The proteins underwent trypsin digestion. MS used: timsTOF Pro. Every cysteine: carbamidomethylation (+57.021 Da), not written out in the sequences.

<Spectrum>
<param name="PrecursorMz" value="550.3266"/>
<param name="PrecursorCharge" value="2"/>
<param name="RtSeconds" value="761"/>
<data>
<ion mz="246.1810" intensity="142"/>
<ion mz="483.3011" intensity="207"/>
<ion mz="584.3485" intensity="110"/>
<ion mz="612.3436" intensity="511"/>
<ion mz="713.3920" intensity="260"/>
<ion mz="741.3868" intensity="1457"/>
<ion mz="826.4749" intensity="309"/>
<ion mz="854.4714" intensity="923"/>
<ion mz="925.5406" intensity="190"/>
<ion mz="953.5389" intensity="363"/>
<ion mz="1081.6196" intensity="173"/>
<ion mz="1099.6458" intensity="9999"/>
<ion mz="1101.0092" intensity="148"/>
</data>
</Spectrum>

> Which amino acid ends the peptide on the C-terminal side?
Lysine (K)

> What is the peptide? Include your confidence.
  RGVAVEEIVK (prob. 0.99)

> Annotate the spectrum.
246.1810 → y2
483.3011 → b5
584.3485 → a6
612.3436 → b6
713.3920 → a7
741.3868 → b7
826.4749 → a8
854.4714 → b8
925.5406 → y9-H2O
953.5389 → b9
1099.6458 → precursor

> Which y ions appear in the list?
y2.